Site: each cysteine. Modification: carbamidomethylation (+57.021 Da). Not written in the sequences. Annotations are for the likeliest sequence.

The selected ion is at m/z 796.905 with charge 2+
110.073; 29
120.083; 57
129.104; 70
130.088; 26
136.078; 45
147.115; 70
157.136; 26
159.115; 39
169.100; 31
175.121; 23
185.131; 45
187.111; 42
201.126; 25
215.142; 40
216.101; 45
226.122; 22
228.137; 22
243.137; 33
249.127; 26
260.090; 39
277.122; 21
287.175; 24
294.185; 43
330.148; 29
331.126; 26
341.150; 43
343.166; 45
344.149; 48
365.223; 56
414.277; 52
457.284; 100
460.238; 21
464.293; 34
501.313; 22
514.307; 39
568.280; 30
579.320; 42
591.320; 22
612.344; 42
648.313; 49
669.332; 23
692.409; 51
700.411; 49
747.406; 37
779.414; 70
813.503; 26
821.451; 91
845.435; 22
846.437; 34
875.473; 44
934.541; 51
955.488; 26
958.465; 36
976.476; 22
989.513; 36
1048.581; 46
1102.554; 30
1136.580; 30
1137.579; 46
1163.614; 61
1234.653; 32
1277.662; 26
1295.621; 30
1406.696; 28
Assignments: {"y(1)": 147.115, "y(2)": 294.185, "y(3)": 365.223, "y(4)": 464.293, "y(5)": 579.320, "y(6)": 692.409, "y(7)": 821.451, "y(8)": 934.541, "y(9)": 1048.581, "y(10)": 1163.614, "y(11)": 1234.653, "y(13)": 1406.696, "b(2)": 187.111, "y(1)-H2O": 129.104, "y(1)-NH3": 130.088, "b(2)-H2O": 169.100, "b(3)-H2O": 226.122, "b(4)-H2O": 341.150, "a(2)": 159.115, "internal SGD": 260.090, "internal DNL": 343.166, "F immonium": 120.083}
Ranked matches:
- VSGDADNLELDVAFK (prob. 99%)
Chemical formula: C69H109N17O26
Protein's organism: Carnobacterium maltaromaticum
Order not shown by the fragments: V1-S2, G3-D4

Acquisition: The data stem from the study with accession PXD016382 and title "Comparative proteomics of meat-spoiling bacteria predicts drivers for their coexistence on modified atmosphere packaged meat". Experimental condition: material: bacterial cells; medium: meat simulation medium; time: exponential growth phase. The protease here was trypsin. For these measurements the instrument was Q Exactive HF-X and fragmentation was done by HCD.